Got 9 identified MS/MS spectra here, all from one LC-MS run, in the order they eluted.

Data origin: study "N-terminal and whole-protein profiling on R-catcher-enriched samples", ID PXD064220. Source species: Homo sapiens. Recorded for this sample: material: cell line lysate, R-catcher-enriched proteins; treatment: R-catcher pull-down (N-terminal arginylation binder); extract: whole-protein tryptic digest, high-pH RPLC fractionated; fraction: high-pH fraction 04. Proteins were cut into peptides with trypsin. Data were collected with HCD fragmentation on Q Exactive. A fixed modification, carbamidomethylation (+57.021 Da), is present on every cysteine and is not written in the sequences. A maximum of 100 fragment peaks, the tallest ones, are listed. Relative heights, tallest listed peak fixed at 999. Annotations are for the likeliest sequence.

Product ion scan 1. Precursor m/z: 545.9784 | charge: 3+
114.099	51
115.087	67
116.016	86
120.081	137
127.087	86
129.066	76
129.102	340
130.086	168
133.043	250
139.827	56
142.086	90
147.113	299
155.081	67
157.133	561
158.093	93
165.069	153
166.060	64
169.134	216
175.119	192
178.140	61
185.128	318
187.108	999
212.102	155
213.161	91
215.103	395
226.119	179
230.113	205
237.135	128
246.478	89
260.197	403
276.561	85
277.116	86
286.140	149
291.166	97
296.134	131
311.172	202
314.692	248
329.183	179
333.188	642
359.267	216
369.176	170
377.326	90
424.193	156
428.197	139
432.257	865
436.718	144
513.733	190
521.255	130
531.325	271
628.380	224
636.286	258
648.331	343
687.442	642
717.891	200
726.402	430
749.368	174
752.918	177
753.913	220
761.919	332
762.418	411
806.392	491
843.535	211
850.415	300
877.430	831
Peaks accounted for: 147.11 = y1, 260.20 = y2, 359.27 = y3, 687.44 = y6, 843.54 = y8, 726.40 = y14++, 761.92 = y15++, 185.13 = b2, 850.42 = b9, 129.10 = y1-H2O, 130.09 = y1-NH3, 717.89 = y14-NH3++, 752.92 = y15-H2O++, 157.13 = a2, 212.10 = int. ATG-H2O, 230.11 = int. ATG, 296.13 = int. TGH, 311.17 = int. VTQ-H2O, 329.18 = int. VTQ, 762.42 = y15++ 13C
Proposed sequence: IATGHGQQGVTQVVLK
Estimated probability: 95%
Share of listed intensity explained: 38%; Neutral mass: 1634.913 Da; Order not shown by the fragments: T3-Q8, T11-V13

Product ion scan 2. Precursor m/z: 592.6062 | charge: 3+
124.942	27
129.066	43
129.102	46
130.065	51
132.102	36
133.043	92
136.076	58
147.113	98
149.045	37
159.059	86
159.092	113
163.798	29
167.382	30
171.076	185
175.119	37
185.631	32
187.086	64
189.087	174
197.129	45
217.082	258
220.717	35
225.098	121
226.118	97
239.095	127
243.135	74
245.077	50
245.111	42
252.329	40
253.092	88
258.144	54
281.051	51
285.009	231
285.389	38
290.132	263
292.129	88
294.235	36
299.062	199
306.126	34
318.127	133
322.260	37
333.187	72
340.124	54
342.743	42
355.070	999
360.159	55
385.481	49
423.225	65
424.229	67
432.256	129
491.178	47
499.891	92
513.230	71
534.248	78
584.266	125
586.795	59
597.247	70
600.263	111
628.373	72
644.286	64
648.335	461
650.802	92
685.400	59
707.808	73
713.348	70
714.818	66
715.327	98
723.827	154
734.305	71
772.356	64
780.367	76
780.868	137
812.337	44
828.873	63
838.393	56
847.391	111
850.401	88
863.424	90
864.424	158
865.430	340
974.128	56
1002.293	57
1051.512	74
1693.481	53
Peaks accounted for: 132.10 = y1, 513.23 = y4, 600.26 = y5, 713.35 = y6, 850.40 = y7, 723.83 = y12++, 780.37 = y13++, 217.08 = b2, 243.14 = y2-H2O, 714.82 = y12-H2O++, 828.87 = y14-H2O++, 189.09 = a2, 133.04 = immonium C(cam), 780.87 = y13++ 13C
Proposed sequence: TDLCDHALHISHDEL
Estimated probability: 90%
Share of listed intensity explained: 18%; Neutral mass: 1774.797 Da; Order not shown by the fragments: T1-D2, C4-L8, H12-E14

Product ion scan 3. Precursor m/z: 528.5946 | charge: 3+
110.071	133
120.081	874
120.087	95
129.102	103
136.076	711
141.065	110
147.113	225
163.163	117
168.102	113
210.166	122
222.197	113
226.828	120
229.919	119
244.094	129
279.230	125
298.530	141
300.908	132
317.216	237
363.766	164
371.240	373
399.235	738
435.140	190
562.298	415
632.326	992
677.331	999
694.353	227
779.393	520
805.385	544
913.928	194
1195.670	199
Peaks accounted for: 147.11 = y1, 317.22 = y3, 632.33 = y6, 779.39 = y7, 399.24 = b3, 562.30 = b4, 677.33 = b5, 805.39 = b6, 129.10 = y1-H2O, 371.24 = a3, 244.09 = int. DQ, 120.08 = immonium F, 136.08 = immonium Y
Proposed sequence: REIYDQFGEEGLK
Estimated probability: 99%
Share of listed intensity explained: 74%; Neutral mass: 1582.762 Da; Order not shown by the fragments: R1-I3, G8-E10, G11-L12

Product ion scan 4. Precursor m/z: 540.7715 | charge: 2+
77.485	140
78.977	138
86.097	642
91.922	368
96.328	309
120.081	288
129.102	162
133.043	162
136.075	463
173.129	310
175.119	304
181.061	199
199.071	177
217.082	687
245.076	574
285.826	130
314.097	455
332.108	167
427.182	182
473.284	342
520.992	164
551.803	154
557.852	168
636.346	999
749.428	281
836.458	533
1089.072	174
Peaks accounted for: 175.12 = y1, 473.28 = y4, 636.35 = y5, 749.43 = y6, 836.46 = y7, 245.08 = b2, 332.11 = b3, 314.10 = b3-H2O, 427.18 = b4-H2O, 217.08 = a2, 86.10 = immonium L/I, 136.08 = immonium Y
Proposed sequence: DESLYQGLR
Estimated probability: 99%
Share of listed intensity explained: 65%; Neutral mass: 1079.528 Da; Order not shown by the fragments: D1-E2, Q6-L8

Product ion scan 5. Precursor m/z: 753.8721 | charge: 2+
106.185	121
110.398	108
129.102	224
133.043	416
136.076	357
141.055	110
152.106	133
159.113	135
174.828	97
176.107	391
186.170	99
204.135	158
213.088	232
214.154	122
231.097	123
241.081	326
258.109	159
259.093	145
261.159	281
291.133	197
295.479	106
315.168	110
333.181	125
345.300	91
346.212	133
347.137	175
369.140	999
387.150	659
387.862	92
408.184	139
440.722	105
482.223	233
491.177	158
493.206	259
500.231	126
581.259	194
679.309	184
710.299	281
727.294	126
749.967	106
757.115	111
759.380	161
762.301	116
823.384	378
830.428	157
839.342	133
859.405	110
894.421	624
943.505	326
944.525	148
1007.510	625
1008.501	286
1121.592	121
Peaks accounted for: 581.26 = y5, 710.30 = y6, 823.38 = y7, 894.42 = y8, 1007.51 = y9, 259.09 = b2, 387.15 = b3, 500.23 = b4, 129.10 = y1-H2O, 347.14 = y6-NH3++, 830.43 = y8-CH4SO, 943.51 = y9-CH4SO, 241.08 = b2-H2O, 369.14 = b3-H2O, 482.22 = b4-H2O, 231.10 = a2, 258.11 = int. EQ
Proposed sequence: EEQILALEADM[Oxidation]TK
Estimated probability: 99%
Share of listed intensity explained: 49%; Neutral mass: 1505.730 Da; Order not shown by the fragments: A9-K13

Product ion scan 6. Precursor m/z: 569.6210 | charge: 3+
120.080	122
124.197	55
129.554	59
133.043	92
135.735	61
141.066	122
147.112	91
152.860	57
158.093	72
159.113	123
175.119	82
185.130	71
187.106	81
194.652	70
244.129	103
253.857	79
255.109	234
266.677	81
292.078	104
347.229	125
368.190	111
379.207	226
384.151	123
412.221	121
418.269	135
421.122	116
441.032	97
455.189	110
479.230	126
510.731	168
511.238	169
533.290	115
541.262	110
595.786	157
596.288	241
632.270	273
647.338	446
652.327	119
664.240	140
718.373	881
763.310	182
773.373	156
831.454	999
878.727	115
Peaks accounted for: 147.11 = y1, 347.23 = y3, 418.27 = y4, 533.29 = y5, 647.34 = y6, 718.37 = y7, 831.45 = y8, 187.11 = b2, 244.13 = b3, 632.27 = b6, 763.31 = b7, 159.11 = a2, 185.13 = int. IA, 292.08 = int. CM, 421.12 = int. ECM, 133.04 = immonium C(cam)
Proposed sequence: VSGVECMIIANDATVK
Estimated probability: 99%
Share of listed intensity explained: 54%; Neutral mass: 1705.841 Da; Order not shown by the fragments: V1-S2, V4-C6, T14-V15

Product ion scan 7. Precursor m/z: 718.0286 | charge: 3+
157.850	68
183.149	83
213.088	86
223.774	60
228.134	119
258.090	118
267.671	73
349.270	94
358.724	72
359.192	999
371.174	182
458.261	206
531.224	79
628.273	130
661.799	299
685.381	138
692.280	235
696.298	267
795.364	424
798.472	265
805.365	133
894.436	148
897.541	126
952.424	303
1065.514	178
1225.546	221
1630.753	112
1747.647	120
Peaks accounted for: 359.19 = y3, 458.26 = y4, 798.47 = y7, 897.54 = y8, 696.30 = b6, 795.36 = b7, 894.44 = b8, 628.27 = b11++, 213.09 = int. PD, 228.13 = int. IN
Proposed sequence: NESHDIVVSNCVINLVPDK
Estimated probability: 90%
Share of listed intensity explained: 52%; Neutral mass: 2151.064 Da; Order not shown by the fragments: N1-I6, S9-C11, I13-L15, P17-K19

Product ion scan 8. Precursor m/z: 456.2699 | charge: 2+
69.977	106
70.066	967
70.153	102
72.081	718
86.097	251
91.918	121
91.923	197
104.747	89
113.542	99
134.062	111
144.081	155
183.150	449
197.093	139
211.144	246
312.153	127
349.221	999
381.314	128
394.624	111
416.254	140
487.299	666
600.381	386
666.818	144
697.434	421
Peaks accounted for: 416.25 = y3, 487.30 = y4, 600.38 = y5, 312.15 = b3, 72.08 = immonium V, 86.10 = immonium L/I
Proposed sequence: [Gln->pyro-Glu]-QVTLALQR
Estimated probability: 90%
Share of listed intensity explained: 33%; Neutral mass: 910.525 Da; Order not shown by the fragments: Q1-T3, L6-R8

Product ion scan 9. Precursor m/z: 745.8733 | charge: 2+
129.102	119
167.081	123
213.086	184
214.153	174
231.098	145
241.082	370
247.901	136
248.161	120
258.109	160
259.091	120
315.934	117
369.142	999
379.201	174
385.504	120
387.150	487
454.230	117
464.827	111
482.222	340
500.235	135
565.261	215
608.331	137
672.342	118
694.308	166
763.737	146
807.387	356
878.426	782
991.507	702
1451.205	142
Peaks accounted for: 248.16 = y2, 379.20 = y3, 565.26 = y5, 694.31 = y6, 807.39 = y7, 878.43 = y8, 991.51 = y9, 259.09 = b2, 387.15 = b3, 500.24 = b4, 129.10 = y1-H2O, 672.34 = y12-H2O++, 241.08 = b2-H2O, 369.14 = b3-H2O, 482.22 = b4-H2O, 231.10 = a2, 258.11 = int. EQ
Proposed sequence: EEQILALEADMTK
Estimated probability: 99%
Share of listed intensity explained: 79%; Neutral mass: 1489.732 Da; Order not shown by the fragments: A9-D10, T12-K13